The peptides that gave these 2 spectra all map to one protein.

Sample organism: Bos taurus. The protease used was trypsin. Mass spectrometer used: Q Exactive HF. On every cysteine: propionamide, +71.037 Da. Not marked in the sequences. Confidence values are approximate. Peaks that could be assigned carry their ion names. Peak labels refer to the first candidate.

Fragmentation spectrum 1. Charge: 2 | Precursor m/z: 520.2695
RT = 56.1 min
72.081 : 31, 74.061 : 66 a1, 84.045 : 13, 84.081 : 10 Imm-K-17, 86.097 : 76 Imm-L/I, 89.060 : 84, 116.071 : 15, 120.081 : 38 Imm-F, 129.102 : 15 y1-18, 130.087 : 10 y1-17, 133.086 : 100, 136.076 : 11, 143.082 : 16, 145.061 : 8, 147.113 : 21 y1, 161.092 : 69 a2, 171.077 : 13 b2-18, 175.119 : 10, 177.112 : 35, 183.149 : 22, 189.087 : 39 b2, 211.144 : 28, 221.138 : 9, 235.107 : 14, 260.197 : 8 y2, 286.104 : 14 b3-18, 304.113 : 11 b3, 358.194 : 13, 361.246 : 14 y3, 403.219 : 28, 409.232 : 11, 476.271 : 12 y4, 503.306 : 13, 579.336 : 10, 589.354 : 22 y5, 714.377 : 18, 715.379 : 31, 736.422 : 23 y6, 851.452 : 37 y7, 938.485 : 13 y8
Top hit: TSDFLDTIK
Estimated confidence: 99%

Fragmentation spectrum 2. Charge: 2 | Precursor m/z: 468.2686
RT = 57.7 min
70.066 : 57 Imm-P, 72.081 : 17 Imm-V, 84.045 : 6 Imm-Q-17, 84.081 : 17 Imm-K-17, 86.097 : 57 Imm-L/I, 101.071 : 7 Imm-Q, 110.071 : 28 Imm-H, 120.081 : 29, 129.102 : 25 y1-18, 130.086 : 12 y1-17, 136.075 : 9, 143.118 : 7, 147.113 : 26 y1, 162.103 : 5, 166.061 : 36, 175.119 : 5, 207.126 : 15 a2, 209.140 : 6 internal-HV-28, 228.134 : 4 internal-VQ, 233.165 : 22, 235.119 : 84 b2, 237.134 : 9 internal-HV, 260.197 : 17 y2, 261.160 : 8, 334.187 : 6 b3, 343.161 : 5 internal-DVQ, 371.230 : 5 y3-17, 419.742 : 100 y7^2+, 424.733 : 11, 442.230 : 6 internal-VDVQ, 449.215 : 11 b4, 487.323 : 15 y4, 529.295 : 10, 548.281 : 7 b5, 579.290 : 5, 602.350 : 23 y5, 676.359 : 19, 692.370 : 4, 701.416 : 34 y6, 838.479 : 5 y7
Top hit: PHVDVQLK
Estimated confidence: 99%

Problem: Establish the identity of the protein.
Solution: Isocitrate dehydrogenase [NADP], mitochondrial (IDH2, Q04467).

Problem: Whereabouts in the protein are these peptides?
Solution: PHVDVQLK (73-80), TSDFLDTIK (434-442).

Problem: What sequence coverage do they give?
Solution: Sequence coverage: 17/452 residues, 4%.